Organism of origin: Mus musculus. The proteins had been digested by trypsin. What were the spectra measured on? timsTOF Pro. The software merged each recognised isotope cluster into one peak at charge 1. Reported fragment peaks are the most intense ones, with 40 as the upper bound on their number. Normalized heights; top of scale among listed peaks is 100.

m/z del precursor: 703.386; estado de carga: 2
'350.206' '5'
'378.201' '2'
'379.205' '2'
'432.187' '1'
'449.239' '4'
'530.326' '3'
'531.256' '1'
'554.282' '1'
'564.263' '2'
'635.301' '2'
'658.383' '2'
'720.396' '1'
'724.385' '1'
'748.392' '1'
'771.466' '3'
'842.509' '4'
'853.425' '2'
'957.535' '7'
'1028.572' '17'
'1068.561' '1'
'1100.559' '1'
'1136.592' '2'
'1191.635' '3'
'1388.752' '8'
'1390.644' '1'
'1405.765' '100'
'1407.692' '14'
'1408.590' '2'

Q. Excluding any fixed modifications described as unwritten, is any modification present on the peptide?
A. Yes, it has hydroxyisobutyrylation on K1.

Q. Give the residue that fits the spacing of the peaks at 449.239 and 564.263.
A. Between the peaks lies a gap of 115.024, matching aspartate (D), for which the residue mass is 115.027.

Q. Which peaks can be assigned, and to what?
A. a(2) (350.206), b(2) (378.201), b(3) (449.239), y(4) (530.326), b(4) (564.263), b(5) (635.301), y(5) (658.383), b(6) (748.392), y(6) (771.466), y(7) (842.509), y(8) (957.535), y(9) (1028.572), b(9)-H2O (1100.559), y(10) (1191.635), precursor (1405.765)

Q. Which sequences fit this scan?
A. {"K[hydroxyisobutyryl]YADALQEIIR": "90%"}